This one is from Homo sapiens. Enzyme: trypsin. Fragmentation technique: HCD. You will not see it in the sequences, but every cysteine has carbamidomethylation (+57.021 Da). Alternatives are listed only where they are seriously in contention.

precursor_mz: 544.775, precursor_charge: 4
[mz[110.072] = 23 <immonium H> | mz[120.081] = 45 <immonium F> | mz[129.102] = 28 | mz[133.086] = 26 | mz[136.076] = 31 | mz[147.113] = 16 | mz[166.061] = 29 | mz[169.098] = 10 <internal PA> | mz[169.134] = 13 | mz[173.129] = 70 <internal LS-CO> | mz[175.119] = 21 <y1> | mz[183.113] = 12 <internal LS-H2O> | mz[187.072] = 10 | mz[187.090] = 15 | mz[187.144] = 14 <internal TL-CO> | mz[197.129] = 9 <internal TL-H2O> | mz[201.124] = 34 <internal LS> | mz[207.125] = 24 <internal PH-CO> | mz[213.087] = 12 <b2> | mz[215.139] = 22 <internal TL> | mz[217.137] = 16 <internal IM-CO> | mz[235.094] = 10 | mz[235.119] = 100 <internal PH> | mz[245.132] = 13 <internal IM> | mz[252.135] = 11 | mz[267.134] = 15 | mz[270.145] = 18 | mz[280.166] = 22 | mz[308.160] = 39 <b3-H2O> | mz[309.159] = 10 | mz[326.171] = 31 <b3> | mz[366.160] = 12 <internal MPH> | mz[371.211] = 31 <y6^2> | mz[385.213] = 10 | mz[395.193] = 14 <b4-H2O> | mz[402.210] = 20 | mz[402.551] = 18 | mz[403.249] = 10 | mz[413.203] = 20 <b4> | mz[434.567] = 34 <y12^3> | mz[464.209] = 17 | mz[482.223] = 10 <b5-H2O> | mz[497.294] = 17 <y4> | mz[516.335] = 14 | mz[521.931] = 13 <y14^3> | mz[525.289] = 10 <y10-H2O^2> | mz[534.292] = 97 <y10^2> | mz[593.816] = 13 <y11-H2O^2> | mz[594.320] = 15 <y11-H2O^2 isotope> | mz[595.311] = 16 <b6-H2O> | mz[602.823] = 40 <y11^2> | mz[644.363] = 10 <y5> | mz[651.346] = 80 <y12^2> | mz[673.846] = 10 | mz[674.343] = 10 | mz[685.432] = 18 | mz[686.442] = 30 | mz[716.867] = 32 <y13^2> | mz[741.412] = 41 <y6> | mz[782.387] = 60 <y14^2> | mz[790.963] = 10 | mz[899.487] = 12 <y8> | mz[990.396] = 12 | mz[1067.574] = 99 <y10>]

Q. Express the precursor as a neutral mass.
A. It comes to 2175.071 Da, via (m/z − 1.00728) × 4.

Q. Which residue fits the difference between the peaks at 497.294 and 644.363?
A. Between the peaks lies a gap of 147.069, matching phenylalanine (F), for which the residue mass is 147.068.

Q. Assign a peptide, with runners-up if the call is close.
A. (pyro)-QTLSSIMMPHPASAPFGHKR
Match confidence: 0.99

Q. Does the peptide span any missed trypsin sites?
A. 1 missed: after K19.

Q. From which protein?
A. Mediator of RNA polymerase II transcription subunit 17 (MED17, Q9NVC6), residues 385 to 404.

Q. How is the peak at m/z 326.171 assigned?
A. For m/z 326.171, the assignment is b3: the first 3 residues (QTL), charge 1+.

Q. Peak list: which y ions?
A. y1, y4, y5, y6, y8, y10, y11, y12, y13 and y14.